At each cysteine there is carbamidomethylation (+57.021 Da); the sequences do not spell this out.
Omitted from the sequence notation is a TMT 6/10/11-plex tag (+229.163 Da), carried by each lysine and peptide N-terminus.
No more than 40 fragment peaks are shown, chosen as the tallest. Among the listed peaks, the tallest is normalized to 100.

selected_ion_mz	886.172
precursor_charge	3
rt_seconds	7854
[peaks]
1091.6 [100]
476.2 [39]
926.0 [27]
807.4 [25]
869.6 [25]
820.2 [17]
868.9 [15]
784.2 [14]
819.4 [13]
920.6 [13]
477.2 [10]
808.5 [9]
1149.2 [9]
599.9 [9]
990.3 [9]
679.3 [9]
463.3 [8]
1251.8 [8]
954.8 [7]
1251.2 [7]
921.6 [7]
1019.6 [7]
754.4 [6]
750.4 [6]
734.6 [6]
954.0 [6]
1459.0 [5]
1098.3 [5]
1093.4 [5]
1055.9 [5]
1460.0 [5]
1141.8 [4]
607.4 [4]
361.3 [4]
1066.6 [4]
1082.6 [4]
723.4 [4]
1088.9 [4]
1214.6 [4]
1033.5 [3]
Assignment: MN[+0.9840]AFFKPATVAVIGASESK (95%)
Modified residues: deamidation on N2; Molecular formula: C113[13C]12H201N24[15N]3O33S; Matched intensity: 73%; Bonds covered: 12 of 18; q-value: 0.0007; From protein: Acetyl-CoA synthetase (PAPYR_1269, A0ABQ8UX06); Location: 138-156; Taxon: Paratrimastix pyriformis; Measured neutral mass: 2655.494 Da; Order taken from the database: F4-K6, P7-T9, S16-E17, S18-K19
Ion assignments: {"b1": 361.3, "y2": 463.3, "b2": 476.2, "b2 13C": 477.2, "b6^2": 599.9, "y4": 679.3, "b9^2": 734.6, "y5": 750.4, "b10^2": 784.2, "y6": 807.4, "y6 13C": 808.5, "b11^2": 819.4, "b12^2": 868.9, "y7": 920.6, "y7 13C": 921.6, "b13^2": 926.0, "b14^2": 954.0, "y8": 1019.6, "y16^2": 1055.9, "y17^2": 1091.6, "y13": 1459.0, "y13 13C": 1460.0}

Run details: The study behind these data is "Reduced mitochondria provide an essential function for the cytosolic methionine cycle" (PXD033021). The analysed material came from Paratrimastix pyriformis. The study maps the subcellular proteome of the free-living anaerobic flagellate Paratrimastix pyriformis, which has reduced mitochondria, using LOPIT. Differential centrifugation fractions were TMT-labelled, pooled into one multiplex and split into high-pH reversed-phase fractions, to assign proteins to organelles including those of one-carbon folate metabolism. Conditions of this sample: material: cells; tmt channels: differential centrifugation subcellular fractions (LOPIT). Proteolysis was carried out with trypsin. Mass spectrometer: Orbitrap Fusion. Fragmentation method: CID. Fragment tolerance: 0.5 m/z.